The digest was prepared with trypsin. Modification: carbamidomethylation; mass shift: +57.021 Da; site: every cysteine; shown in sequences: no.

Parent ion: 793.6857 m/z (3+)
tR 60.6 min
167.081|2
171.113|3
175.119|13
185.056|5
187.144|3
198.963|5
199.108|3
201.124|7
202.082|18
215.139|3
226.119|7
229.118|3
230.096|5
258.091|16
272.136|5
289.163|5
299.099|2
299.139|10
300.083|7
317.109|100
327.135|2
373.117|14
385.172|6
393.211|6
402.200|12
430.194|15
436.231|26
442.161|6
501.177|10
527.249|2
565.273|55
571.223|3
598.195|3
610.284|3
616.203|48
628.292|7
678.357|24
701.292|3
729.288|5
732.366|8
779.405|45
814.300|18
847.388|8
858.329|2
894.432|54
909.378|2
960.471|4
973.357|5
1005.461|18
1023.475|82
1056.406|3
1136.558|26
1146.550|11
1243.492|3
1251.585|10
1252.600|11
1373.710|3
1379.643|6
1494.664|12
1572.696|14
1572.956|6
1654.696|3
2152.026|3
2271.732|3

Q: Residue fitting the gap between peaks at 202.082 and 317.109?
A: Gap: 115.027 | Match: aspartate (D) | Residue mass: 115.027

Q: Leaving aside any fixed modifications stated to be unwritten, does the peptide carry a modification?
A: No, nothing to report.

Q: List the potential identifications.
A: SNDLPTPCDQDIEDTIEFNR
Match confidence: near certain
Other possibilities: nothing close

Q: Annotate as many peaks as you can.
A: int. PT-CO = 171.113 | y1+ = 175.119 | b2-NH3+ = 185.056 | int. TI-CO = 187.144 | int. PT = 199.108 | int. DL-CO = 201.124 | b2+ = 202.082 | int. TI = 215.139 | int. DL = 229.118 | int. PC-CO = 230.096 | int. PC = 258.091 | y2-NH3+ = 272.136 | y2+ = 289.163 | b3-H2O+ = 299.099 | b3-NH3+ = 300.083 | b3+ = 317.109 | int. PCD = 373.117 | a4+ = 402.200 | b4+ = 430.194 | y3+ = 436.231 | int. PCDQ = 501.177 | b5+ = 527.249 | y4+ = 565.273 | int. PTPCD = 571.223 | b6-H2O+ = 610.284 | int. PCDQD = 616.203 | b6+ = 628.292 | y5+ = 678.357 | int. PCDQDI = 729.288 | y6+ = 779.405 | y7+ = 894.432 | y8-H2O+ = 1005.461 | y8+ = 1023.475 | y9+ = 1136.558 | b11+ = 1243.492 | y10+ = 1251.585 | y10+ isotope = 1252.600 | y11+ = 1379.643 | y12+ = 1494.664 | y13+ = 1654.696